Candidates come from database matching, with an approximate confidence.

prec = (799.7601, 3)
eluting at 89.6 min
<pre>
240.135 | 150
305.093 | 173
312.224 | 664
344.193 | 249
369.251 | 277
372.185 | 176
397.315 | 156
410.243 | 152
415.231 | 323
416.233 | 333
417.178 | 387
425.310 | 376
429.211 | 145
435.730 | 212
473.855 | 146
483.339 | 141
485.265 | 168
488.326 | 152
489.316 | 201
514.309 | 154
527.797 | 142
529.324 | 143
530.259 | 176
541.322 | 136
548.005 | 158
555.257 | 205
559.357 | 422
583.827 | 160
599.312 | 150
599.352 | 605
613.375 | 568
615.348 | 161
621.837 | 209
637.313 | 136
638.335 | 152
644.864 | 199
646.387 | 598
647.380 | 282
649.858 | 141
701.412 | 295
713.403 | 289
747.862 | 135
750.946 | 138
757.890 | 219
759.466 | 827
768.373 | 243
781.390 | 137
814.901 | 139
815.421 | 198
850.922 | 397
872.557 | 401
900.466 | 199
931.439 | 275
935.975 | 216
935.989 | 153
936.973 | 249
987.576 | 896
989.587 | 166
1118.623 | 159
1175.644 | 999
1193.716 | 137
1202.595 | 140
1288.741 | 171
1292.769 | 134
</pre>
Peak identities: y5 = 555.257, y7 +NV = 768.373, y8 +Y = 931.439, y11 +SAL = 1202.595, y14^2 +VVN = 757.890, y16^2 +GG = 814.901, b3 +(+26)-FGL = 344.193, b4 +A = 415.231, b6 +LA = 599.352, y6-NH3 = 637.313
Putative peptide: (+26)-FGLALAVAGGVVNSALYNVDAGHR
Confidence: 40%
Other contenders: other - 60%

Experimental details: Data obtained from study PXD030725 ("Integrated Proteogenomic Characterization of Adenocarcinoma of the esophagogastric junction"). Taxonomy: Homo sapiens. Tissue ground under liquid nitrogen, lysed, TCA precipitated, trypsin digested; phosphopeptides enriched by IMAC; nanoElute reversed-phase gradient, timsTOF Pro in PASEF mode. Sample conditions: material: esophagogastric junction tissue. Proteolytic enzyme: trypsin.